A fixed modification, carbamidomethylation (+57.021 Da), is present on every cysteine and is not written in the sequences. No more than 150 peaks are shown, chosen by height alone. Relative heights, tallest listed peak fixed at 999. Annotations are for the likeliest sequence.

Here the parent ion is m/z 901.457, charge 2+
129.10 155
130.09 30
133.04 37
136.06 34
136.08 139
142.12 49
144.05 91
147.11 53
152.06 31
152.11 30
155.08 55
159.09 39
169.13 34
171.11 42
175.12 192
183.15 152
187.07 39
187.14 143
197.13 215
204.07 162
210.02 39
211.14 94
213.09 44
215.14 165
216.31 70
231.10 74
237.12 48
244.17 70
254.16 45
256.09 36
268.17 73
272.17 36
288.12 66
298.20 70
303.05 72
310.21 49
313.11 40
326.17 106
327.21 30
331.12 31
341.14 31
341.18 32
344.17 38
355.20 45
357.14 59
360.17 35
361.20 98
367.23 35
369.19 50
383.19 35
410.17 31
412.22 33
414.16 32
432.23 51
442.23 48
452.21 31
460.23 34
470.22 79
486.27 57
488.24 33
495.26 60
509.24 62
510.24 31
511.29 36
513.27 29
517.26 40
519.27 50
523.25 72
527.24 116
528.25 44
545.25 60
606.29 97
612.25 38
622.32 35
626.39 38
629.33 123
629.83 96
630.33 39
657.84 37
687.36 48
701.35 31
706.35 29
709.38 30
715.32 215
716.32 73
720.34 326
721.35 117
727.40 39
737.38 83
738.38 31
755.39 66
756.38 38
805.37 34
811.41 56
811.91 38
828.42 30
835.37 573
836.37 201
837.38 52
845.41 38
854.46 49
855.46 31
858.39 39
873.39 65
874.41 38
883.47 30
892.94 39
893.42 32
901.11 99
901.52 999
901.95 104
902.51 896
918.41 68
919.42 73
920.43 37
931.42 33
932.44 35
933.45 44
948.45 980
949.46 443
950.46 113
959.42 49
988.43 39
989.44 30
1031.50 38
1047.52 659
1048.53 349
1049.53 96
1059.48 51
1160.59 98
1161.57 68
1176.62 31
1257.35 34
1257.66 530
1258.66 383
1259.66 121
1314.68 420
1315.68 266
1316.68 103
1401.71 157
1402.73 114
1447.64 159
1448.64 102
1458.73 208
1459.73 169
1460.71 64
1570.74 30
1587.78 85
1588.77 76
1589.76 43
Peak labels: y1+ 175.12; y2+ 361.20; y3+ 432.23; y4+ 519.27; y5+ 606.29; y6+ 720.34; y7+ 835.37; y8+ 948.45; y9+ 1047.52; y10+ 1160.59; y11+ 1257.66; y11++ 629.33; y12+ 1314.68; y12++ 657.84; y13+ 1401.71; y14+ 1458.73; y15+ 1587.78; b2+ 215.14; b5+ 488.24; b6+ 545.25; b8+ 755.39; b9+ 854.46; y2-NH3+ 344.17; y8-NH3+ 931.42; y15-NH3+ 1570.74; b2-H2O+ 197.13; b3-H2O+ 326.17; b4-H2O+ 383.19; b5-H2O+ 470.22; b6-H2O+ 527.24; b8-H2O+ 737.38; a2+ 187.14; a6+ 517.26; a8+ 727.40; precursor-NH3++ 892.94; internal-GP 155.08; internal-PI-CO 183.15; internal-EG 187.07; internal-PI 211.14; internal-TE-H2O 213.09; internal-TE 231.10; internal-GPI 268.17; internal-TEG 288.12; internal-PIV 310.21; internal-EGSG 331.12; internal-SGPI 355.20; internal-GPIV 367.23; internal-VIDN 442.23; immonium W 159.09; b6-H2O+ isotope 528.25; y11++ isotope 629.83; y11++ 2nd isotope 630.33; y6+ isotope 721.35; b9+ isotope 855.46; y8+ isotope 949.46; y8+ 2nd isotope 950.46; y9+ isotope 1048.53; y9+ 2nd isotope 1049.53; y11+ isotope 1258.66; y11+ 2nd isotope 1259.66; y12+ isotope 1315.68; y12+ 2nd isotope 1316.68; y14+ isotope 1459.73; y15+ isotope 1588.77; y15+ 2nd isotope 1589.76
Plausible peptides:
  LTEGSGPIVIDNSSAWR - almost certain, 99%
Chemical formula: C78H124N22O27 | Intensity explained: 59% | Bonds covered: 15 of 16 | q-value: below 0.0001 | Protein match: aspartate-semialdehyde dehydrogenase (Esi_0002_0158, D7FQ51) | Protein positions: 88-104 | Neutral mass: 1800.899 Da | Order taken from the database: L1-T2

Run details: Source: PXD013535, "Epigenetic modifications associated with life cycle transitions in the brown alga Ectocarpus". The sample material stems from Ectocarpus siliculosus. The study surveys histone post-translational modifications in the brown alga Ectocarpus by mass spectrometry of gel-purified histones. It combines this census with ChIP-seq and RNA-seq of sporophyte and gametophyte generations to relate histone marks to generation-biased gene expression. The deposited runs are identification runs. Peptides were generated by digestion with trypsin. Setup: Q Exactive HF-X, HCD.